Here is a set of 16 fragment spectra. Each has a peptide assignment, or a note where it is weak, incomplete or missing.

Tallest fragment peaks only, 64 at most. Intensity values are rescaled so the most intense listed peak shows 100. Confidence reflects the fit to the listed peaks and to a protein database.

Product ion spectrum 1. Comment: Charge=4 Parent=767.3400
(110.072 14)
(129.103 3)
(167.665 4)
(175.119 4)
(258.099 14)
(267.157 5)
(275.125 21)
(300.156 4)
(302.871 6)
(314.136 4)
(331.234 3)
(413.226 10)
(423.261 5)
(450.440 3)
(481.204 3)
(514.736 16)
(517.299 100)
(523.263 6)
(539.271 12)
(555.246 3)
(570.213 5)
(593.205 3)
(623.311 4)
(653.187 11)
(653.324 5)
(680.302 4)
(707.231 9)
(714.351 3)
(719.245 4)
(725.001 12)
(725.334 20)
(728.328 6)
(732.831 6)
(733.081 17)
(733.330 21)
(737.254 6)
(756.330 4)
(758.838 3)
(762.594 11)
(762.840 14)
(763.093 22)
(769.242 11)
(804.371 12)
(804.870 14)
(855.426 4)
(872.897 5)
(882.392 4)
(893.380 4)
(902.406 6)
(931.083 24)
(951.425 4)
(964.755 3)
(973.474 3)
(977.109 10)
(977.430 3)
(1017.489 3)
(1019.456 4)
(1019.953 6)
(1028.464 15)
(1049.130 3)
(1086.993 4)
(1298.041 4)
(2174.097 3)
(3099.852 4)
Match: HHSHEQHPHGHHPHAHHPHEHDTHR selected as M+1 - good, 90%
Fragment assignments: 175.119 y1 | 413.226 y3 | 1028.464 y8 | 514.736 y8^2 | 804.371 y13^2 | 872.897 y14^2 | 1086.993 y18^2 | 725.001 y18^3 | 931.083 y23^3 | 732.831 y24^4 | 275.125 b2 | 893.380 b7 | 882.392 b15^2 | 1019.456 b17^2 | 481.204 b4-H2O | 555.246 b9-H2O^2 | 762.594 p-H2O^4 | 762.840 p-NH3^4 | 110.072 immonium H | 725.334 y18^3 isotope | 733.081 y24^4 isotope | 733.330 y24^4 2nd isotope | 763.093 p-NH3^4 isotope | 804.870 y13^2 isotope | 1019.953 b17^2 isotope

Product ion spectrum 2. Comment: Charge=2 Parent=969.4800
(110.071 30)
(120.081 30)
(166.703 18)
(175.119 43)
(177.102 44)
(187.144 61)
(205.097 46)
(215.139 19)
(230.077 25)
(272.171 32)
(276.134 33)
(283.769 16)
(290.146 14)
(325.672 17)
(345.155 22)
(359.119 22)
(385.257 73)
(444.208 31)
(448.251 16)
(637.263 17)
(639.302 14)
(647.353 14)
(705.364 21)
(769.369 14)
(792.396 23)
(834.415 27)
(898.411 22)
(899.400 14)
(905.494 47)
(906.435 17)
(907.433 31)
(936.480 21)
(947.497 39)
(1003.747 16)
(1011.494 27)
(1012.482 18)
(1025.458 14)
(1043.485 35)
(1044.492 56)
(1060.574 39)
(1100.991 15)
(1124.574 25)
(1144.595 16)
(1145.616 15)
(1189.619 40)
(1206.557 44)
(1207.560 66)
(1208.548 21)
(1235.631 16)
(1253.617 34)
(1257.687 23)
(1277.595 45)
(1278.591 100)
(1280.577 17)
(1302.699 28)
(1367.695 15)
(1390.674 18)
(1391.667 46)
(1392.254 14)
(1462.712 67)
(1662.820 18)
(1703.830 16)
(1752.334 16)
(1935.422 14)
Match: GFASLALAYHN[Deamidated]YEDLPR - fair, 75%; else GFASLALAYHNYEDLPR selected as M+1 - speculative, 15%
Fragment assignments (top candidate): 175.119 y1 | 272.171 y2 | 385.257 y3 | 792.396 y6 | 907.433 y7 | 1044.492 y8 | 1207.560 y9 | 1278.591 y10 | 1391.667 y11 | 1462.712 y12 | 1662.820 y14 | 205.097 b2 | 276.134 b3 | 345.155 b4-H2O | 177.102 a2 | 110.071 immonium H | 120.081 immonium F

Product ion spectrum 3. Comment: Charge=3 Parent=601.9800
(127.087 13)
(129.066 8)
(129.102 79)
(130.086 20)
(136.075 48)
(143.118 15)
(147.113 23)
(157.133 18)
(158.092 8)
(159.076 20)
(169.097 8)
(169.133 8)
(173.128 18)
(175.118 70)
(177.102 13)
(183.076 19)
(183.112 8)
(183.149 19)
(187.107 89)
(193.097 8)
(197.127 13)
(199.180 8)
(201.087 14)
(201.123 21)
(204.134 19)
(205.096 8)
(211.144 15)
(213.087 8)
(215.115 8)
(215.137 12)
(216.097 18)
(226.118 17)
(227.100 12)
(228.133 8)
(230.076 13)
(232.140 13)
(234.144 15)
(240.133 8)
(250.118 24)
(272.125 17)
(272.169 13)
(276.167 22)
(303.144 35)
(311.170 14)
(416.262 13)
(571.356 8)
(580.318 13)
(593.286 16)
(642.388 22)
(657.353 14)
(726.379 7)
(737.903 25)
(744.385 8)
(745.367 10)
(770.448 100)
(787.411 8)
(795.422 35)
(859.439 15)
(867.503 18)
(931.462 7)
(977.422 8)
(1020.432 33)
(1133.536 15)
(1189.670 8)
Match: DVN[Deamidated]ERPPQPQASVPLR - good, 90%
Fragment assignments: 175.118 y1 | 571.356 y5 | 642.388 y6 | 770.448 y7 | 867.503 y8 | 1189.670 y11 | 737.903 y13^2 | 795.422 y14^2 | 158.092 y1-NH3 | 187.107 a2

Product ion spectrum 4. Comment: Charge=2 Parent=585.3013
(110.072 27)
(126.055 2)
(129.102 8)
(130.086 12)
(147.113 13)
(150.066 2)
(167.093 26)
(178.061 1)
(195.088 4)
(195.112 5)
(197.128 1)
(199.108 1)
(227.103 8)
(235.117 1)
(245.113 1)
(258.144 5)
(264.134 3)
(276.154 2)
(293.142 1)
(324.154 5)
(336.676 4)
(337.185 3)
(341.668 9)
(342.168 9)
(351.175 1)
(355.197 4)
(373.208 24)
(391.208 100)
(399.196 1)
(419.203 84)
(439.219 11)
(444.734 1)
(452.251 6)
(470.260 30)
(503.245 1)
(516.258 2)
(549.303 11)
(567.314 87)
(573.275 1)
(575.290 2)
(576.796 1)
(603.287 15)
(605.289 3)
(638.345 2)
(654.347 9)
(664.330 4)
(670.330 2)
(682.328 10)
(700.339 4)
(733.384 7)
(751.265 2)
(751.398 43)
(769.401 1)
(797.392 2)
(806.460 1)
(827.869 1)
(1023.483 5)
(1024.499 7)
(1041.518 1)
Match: [Gln->pyro-Glu]-QIGHPSPPPEK - firm, 99%
Fragment assignments: 147.113 y1 | 276.154 y2 | 373.208 y3 | 470.260 y4 | 567.314 y5 | 654.347 y6 | 751.398 y7 | 444.734 y8^2 | 419.203 b4 | 516.258 b5 | 603.287 b6 | 700.339 b7 | 797.392 b8 | 399.196 b8^2 | 1023.483 b10 | 129.102 y1-H2O | 130.086 y1-NH3 | 258.144 y2-H2O | 355.197 y3-H2O | 452.251 y4-H2O | 549.303 y5-H2O | 733.384 y7-H2O | 264.134 b3-H2O | 293.142 b6-H2O^2 | 682.328 b7-H2O | 341.668 b7-H2O^2 | 439.219 b9-NH3^2 | 503.245 b10-H2O^2 | 197.128 a2 | 391.208 a4 | 575.290 a6 | 769.401 a8 | 167.093 int GH-CO | 195.088 int GH | 195.112 int PP | 199.108 int PE-CO | 227.103 int PE | 235.117 int HP | 324.154 int PPE | 605.289 int PSPPPE | 110.072 immonium H

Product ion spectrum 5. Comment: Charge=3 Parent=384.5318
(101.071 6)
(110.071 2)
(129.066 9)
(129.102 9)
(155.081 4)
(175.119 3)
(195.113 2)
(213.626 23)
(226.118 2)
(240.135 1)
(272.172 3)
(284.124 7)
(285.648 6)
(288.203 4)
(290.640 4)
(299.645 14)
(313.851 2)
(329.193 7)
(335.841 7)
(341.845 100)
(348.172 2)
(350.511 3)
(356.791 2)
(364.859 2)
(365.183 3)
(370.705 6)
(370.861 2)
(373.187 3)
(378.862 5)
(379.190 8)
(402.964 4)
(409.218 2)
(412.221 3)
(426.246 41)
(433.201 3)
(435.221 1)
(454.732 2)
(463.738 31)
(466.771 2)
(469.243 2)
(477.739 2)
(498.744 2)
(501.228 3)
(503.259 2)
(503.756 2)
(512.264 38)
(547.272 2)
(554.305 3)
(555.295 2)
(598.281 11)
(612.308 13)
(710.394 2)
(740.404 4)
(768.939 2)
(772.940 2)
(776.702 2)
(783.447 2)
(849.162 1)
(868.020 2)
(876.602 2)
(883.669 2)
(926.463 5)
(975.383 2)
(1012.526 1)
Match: GAPGEKGEPGPR - firm, 99%
Fragment assignments: 175.119 y1 | 272.172 y2 | 329.193 y3 | 426.246 y4 | 213.626 y4^2 | 612.308 y6 | 740.404 y7 | 370.705 y7^2 | 926.463 y9 | 463.738 y9^2 | 512.264 y10^2 | 341.845 y10^3 | 129.066 b2 | 226.118 b3 | 409.218 y4-NH3 | 454.732 y9-H2O^2 | 503.259 y10-H2O^2 | 503.756 y10-NH3^2 | 290.640 b7-NH3^2 | 101.071 a2 | 155.081 int PG | 284.124 int PGE | 412.221 int PGEK | 469.243 int PGEKG | 598.281 int PGEKGE

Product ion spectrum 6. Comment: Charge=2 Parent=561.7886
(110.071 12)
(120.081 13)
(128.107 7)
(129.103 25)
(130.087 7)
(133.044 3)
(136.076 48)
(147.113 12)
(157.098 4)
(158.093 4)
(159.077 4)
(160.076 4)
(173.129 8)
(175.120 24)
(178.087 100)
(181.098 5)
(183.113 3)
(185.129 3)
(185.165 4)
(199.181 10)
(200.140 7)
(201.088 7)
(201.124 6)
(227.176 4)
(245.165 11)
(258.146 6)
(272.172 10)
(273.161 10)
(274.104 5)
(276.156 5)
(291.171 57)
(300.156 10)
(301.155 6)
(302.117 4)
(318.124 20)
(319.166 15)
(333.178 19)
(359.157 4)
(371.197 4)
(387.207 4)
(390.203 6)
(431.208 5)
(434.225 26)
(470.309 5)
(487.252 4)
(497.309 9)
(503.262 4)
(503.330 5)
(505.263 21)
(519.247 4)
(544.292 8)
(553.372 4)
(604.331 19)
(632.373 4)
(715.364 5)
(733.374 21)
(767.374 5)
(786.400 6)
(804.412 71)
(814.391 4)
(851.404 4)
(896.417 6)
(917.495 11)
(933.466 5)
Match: [Acetyl]-YLAEVATGEK - firm, 99%
Fragment assignments: 147.113 y1 | 276.156 y2 | 333.178 y3 | 434.225 y4 | 505.263 y5 | 604.331 y6 | 733.374 y7 | 804.412 y8 | 917.495 y9 | 319.166 b2 | 390.203 b3 | 519.247 b4 | 129.103 y1-H2O | 130.087 y1-NH3 | 258.146 y2-H2O | 487.252 y5-H2O | 715.364 y7-H2O | 786.400 y8-H2O | 301.155 b2-H2O | 178.087 a1 | 291.171 a2 | 159.077 int TG | 185.129 int LA | 201.088 int AE | 300.156 int AEV | 359.157 int ATGE | 136.076 immonium Y

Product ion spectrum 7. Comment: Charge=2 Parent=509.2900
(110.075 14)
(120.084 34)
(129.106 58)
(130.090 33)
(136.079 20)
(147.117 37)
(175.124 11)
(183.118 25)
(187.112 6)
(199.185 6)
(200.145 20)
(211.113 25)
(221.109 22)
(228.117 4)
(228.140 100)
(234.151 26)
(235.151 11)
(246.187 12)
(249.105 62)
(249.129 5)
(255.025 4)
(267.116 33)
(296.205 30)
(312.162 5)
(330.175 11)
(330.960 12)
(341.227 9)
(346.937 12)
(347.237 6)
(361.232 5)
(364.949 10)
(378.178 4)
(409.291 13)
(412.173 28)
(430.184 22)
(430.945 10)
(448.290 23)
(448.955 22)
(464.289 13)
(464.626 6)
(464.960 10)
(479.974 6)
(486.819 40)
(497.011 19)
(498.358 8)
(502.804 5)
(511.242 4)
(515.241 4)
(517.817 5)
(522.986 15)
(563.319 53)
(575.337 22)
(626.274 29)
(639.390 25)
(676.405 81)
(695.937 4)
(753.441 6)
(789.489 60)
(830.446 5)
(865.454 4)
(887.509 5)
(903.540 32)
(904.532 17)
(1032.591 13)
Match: LN[Deamidated]ILDTLSK - tentative, 40%; else LDLITSDLK - speculative, 15%
Fragment assignments (top candidate): -

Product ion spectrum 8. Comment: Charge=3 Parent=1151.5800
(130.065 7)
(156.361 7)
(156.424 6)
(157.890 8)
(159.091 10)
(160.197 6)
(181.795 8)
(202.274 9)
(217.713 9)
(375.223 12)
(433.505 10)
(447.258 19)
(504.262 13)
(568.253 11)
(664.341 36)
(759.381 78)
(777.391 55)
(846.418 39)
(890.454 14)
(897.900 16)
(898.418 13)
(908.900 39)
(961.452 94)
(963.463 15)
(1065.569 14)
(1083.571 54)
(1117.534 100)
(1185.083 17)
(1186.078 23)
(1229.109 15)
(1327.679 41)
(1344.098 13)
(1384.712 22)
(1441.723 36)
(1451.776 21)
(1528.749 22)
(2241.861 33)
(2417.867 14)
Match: ESEKPLQTGLPTGLTENQSGGPLGVDSPSAELDK selected as M+1 - good, 90%
Fragment assignments: 375.223 y3 | 504.262 y4 | 759.381 y7 | 846.418 y8 | 961.452 y9 | 1117.534 y11 | 1327.679 y13 | 664.341 y13^2 | 1384.712 y14 | 1441.723 y15 | 1528.749 y16 | 1185.083 y24^2 | 1083.571 b10 | 1451.776 b14 | 1065.569 b10-H2O

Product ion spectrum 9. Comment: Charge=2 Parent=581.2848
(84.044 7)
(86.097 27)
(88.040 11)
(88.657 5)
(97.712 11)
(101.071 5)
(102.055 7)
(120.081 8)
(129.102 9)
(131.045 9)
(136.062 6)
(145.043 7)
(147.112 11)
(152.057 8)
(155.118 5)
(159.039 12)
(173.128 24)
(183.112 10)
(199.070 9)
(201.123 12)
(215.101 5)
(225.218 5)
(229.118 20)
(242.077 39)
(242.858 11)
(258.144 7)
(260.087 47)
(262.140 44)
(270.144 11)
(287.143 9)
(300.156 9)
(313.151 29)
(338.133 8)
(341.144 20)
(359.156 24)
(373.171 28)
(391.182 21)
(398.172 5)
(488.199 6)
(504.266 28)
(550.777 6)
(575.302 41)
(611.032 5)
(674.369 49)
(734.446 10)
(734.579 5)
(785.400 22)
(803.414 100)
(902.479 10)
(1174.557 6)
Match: [Carbamyl]-DTVEVALEDK - firm, 99%
Fragment assignments: 147.112 y1 | 262.140 y2 | 391.182 y3 | 504.266 y4 | 575.302 y5 | 674.369 y6 | 803.414 y7 | 902.479 y8 | 159.039 b1 | 260.087 b2 | 359.156 b3 | 488.199 b4 | 129.102 y1-H2O | 373.171 y3-H2O | 785.400 y7-H2O | 242.077 b2-H2O | 341.144 b3-H2O | 131.045 a1 | 173.128 int TV-CO | 183.112 int TV-H2O | 201.123 int TV | 229.118 int VE | 300.156 int EVA | 84.044 immonium E-H2O | 86.097 immonium L/I | 88.040 immonium D | 102.055 immonium E

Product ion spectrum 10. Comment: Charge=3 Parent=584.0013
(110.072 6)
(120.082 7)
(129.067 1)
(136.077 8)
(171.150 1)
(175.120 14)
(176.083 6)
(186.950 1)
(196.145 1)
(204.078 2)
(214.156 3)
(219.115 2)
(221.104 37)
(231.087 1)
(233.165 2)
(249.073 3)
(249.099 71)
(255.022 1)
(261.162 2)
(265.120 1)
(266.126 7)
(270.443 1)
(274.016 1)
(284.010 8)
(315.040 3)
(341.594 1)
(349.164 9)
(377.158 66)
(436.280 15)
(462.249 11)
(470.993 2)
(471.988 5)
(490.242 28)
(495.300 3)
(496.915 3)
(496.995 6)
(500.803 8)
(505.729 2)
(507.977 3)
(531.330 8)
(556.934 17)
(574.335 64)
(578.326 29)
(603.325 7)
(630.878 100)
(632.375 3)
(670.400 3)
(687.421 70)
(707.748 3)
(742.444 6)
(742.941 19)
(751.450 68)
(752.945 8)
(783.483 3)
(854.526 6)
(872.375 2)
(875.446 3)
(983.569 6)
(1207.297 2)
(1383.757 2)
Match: [Gln->pyro-Glu]-QHQIIFEAIRGVSIR - firm, 99%
Fragment assignments: 175.120 y1 | 531.330 y5 | 436.280 y8^2 | 500.803 y9^2 | 574.335 y10^2 | 630.878 y11^2 | 751.450 y13^2 | 249.099 b2 | 377.158 b3 | 490.242 b4 | 603.325 b5 | 670.400 y6-NH3 | 783.483 y7-NH3 | 854.526 y8-NH3 | 983.569 y9-NH3 | 742.444 y13-H2O^2 | 742.941 y13-NH3^2 | 231.087 b2-H2O | 221.104 a2 | 349.164 a3 | 462.249 a4 | 578.326 p-NH3^3 | 233.165 int IF-CO | 261.162 int IF | 266.126 int HQ | 110.072 immonium H | 120.082 immonium F

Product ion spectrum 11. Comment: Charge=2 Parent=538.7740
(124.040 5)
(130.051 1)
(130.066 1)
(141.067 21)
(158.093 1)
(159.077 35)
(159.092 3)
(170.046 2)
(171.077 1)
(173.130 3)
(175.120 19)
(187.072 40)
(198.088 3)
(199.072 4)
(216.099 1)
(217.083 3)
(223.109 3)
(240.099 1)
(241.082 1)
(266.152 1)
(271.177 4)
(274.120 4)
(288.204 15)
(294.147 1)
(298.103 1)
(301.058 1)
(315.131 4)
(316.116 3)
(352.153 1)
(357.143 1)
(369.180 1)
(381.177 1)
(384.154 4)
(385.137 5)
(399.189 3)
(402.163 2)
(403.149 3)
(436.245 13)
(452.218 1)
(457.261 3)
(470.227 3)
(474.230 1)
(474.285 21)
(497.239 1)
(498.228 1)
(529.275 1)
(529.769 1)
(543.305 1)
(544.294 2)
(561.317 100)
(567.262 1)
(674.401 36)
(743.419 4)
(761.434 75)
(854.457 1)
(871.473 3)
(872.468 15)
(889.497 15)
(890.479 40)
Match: GEQ[Deamidated]SISWLR - fair, 80%; else GEQSISWLR selected as M+1 - speculative, 20%
Fragment assignments (top candidate): 175.120 y1 | 288.204 y2 | 474.285 y3 | 561.317 y4 | 674.401 y5 | 761.434 y6 | 890.479 y7 | 187.072 b2 | 316.116 b3 | 403.149 b4 | 158.093 y1-NH3 | 271.177 y2-NH3 | 457.261 y3-NH3 | 543.305 y4-H2O | 544.294 y4-NH3 | 743.419 y6-H2O | 872.468 y7-H2O | 298.103 b3-H2O | 385.137 b4-H2O | 159.077 a2 | 529.769 p-H2O^2 | 199.072 int Q[Deamidated]S-H2O | 217.083 int Q[Deamidated]S | 274.120 int SW | 159.092 immonium W

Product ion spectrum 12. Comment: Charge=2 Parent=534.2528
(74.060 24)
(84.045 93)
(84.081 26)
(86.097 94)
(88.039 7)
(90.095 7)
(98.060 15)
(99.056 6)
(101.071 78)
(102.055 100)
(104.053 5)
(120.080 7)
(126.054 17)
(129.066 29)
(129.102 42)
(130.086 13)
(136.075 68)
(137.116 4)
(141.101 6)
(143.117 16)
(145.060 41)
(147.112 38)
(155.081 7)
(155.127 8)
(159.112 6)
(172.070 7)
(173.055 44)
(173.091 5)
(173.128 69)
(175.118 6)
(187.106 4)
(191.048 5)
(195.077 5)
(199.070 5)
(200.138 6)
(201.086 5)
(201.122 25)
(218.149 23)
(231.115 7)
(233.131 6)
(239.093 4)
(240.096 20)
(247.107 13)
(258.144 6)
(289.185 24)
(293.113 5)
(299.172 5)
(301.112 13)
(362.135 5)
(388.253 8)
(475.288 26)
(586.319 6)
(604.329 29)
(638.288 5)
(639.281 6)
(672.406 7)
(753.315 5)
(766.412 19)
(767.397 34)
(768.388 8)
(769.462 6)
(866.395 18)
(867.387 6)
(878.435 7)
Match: [Carbamyl]-Q[Deamidated]QYESVAAK - tentative, 50%; else [Carbamyl]-QQ[Deamidated]YESVAAK - tentative, 45%
Fragment assignments (top candidate): 147.112 y1 | 218.149 y2 | 289.185 y3 | 388.253 y4 | 475.288 y5 | 604.329 y6 | 767.397 y7 | 173.055 b1 | 301.112 b2 | 129.102 y1-H2O | 130.086 y1-NH3 | 200.138 y2-H2O | 201.122 y2-NH3 | 586.319 y6-H2O | 145.060 a1 | 258.144 int SVA | 84.045 immonium E-H2O | 84.081 immonium K-NH3 | 101.071 immonium Q | 102.055 immonium E | 136.075 immonium Y

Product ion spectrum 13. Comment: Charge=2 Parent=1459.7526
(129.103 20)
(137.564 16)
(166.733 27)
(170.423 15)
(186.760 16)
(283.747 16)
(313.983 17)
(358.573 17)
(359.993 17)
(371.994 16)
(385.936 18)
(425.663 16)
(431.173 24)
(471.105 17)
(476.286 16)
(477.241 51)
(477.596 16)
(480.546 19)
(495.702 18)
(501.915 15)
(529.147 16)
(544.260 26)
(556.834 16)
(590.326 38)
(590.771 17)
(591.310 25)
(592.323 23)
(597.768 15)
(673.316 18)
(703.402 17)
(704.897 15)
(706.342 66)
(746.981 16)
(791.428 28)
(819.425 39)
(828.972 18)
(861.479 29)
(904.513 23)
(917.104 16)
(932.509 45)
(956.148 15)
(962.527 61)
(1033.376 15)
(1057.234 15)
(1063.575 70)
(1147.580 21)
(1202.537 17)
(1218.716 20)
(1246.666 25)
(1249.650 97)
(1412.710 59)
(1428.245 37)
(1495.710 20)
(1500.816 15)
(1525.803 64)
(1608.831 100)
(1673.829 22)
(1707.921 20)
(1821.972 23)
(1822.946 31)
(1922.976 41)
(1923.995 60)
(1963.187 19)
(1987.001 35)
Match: KFSLDDLLTNVM[Oxidation]LYWTTGTIISSQR - firm, 99%
Fragment assignments: 477.241 y4 | 590.326 y5 | 861.479 y8 | 962.527 y9 | 1063.575 y10 | 1249.650 y11 | 1412.710 y12 | 1525.803 y13 | 1987.001 y17 | 476.286 b4 | 591.310 b5 | 706.342 b6 | 819.425 b7 | 932.509 b8 | 1246.666 b11 | 1608.831 y14-CH4SO | 791.428 a7 | 904.513 a8

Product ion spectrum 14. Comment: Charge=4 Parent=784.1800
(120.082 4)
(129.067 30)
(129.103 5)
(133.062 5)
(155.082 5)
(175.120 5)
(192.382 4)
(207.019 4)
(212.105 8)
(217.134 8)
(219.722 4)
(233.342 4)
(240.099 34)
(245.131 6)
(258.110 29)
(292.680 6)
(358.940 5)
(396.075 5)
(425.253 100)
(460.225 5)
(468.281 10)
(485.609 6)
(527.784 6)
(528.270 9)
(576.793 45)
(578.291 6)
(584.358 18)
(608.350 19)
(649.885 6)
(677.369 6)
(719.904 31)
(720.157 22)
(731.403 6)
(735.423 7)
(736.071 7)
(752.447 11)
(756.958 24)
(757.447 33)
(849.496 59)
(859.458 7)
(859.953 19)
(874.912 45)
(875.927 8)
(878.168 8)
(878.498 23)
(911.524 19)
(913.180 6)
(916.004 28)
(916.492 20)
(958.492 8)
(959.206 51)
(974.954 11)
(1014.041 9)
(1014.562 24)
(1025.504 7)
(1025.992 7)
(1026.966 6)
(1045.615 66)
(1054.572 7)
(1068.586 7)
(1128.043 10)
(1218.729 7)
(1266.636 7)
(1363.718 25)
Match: EQPFSQVLRPEPPDPEKLPVPPAPPSKR selected as M+1 - good, 90%
Fragment assignments: 175.120 y1 | 584.358 y5 | 292.680 y5^2 | 752.447 y7 | 849.496 y8 | 425.253 y8^2 | 1045.615 y10 | 756.958 y14^2 | 911.524 y17^2 | 735.423 y20^3 | 959.206 y26^3 | 258.110 b2 | 240.099 b2-H2O | 1363.718 b25-NH3^2 | 217.134 int PF-CO | 245.131 int PF | 460.225 int QPFS | 120.082 immonium F

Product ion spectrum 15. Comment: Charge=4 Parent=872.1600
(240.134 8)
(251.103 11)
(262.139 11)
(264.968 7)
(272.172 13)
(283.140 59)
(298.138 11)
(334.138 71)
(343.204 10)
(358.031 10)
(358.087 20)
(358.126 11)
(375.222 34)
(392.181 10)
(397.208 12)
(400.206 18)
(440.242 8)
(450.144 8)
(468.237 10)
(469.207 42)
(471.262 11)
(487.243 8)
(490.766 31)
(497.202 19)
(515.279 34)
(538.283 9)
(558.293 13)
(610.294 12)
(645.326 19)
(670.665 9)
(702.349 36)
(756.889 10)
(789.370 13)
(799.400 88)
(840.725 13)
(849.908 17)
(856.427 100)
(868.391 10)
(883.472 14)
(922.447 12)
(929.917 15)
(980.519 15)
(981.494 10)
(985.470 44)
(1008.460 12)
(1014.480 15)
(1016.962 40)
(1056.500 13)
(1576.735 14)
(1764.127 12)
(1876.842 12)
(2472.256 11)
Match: SSPGQPEAGPEGAQERPSQAAPAVEAEGPGSSQAPR selected as M+1 - fair, 65%; else SSPGQ[Deamidated]PEAGPEGAQERPSQAAPAVEAEGPGSSQAPR - speculative, 10%; else SSPGQPEAGPEGAQERPSQ[Deamidated]AAPAVEAEGPGSSQAPR - speculative, 10%; else SSPGQPEAGPEGAQ[Deamidated]ERPSQAAPAVEAEGPGSSQAPR - speculative, 5%
Fragment assignments (top candidate): 272.172 y2 | 343.204 y3 | 471.262 y4 | 558.293 y5 | 645.326 y6 | 702.349 y7 | 799.400 y8 | 400.206 y8^2 | 856.427 y9 | 985.470 y10 | 1056.500 y11 | 1016.962 b21^2 | 1576.735 y17-H2O | 789.370 y17-NH3^2 | 1008.460 b21-NH3^2 | 240.134 int AAP | 283.140 int PGQ | 298.138 int PEA | 397.208 int PAVE

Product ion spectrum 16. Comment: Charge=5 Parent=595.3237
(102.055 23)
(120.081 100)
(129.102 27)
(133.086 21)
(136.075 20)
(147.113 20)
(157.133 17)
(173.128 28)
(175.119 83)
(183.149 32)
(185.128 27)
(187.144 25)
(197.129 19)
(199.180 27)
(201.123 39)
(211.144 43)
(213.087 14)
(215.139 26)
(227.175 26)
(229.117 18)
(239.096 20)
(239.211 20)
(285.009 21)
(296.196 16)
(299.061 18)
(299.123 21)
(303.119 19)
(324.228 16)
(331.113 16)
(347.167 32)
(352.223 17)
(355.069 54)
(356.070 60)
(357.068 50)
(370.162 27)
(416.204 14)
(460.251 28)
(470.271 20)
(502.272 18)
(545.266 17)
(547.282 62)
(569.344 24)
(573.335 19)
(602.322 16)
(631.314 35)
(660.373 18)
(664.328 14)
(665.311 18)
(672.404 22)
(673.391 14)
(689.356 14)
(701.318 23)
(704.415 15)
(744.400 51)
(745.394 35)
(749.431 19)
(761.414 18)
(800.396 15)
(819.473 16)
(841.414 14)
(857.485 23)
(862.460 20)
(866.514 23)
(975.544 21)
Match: KQNVVPTVLALGSDVDM[Oxidation]DVLTTLSLGDR - good, 90%
Fragment assignments: 175.119 y1 | 347.167 y3 | 460.251 y4 | 547.282 y5 | 660.373 y6 | 761.414 y7 | 862.460 y8 | 975.544 y9 | 470.271 b4 | 569.344 b5 | 866.514 b8 | 120.081 b2-H2O^2 | 749.431 b7-H2O | 296.196 int VVP

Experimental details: Sample from Homo sapiens. Proteolytic enzyme: trypsin. For these spectra the fragmentation method was HCD.